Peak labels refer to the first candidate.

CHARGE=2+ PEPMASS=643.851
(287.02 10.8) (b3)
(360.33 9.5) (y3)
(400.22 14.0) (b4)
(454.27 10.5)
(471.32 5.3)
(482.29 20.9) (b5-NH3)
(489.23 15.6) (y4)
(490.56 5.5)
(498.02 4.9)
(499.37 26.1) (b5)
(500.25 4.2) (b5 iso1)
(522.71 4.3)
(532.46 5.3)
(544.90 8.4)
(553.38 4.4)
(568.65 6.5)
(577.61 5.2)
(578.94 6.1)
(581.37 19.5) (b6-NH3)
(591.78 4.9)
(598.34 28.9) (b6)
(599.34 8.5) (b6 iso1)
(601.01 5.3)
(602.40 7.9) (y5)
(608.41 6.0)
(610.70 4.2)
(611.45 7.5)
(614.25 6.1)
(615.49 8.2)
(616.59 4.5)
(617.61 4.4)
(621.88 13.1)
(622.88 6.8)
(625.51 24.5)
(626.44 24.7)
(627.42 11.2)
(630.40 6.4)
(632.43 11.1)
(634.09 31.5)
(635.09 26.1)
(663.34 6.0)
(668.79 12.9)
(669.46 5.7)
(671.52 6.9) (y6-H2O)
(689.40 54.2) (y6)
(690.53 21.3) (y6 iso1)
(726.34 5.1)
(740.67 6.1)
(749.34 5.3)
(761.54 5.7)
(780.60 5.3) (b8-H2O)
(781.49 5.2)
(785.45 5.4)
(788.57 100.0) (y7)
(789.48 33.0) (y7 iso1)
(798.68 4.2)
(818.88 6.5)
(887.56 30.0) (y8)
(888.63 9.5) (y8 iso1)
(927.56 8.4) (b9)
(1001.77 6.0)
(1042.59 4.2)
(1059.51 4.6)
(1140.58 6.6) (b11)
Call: DGNLVVSLENVK, near certain, 99%
Modified residues: none
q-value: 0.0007
Neutral mass: 1285.687 Da
Order taken from the database: D1-N3, N10-V11

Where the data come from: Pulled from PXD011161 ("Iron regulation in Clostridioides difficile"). The origin of the sample is Clostridioides difficile 050-P50-2011. Conditions of this sample: material: cells (cytoplasmic proteome); genotype: wild type; treatment: high iron; dose: 15 µM iron; time: exponential growth phase; medium: Clostridium difficile minimal medium (CDMM). The proteins underwent trypsin digestion. Which instrument and fragmentation? LTQ Orbitrap Elite and CID. Fragment m/z values are accurate only to about 0.5.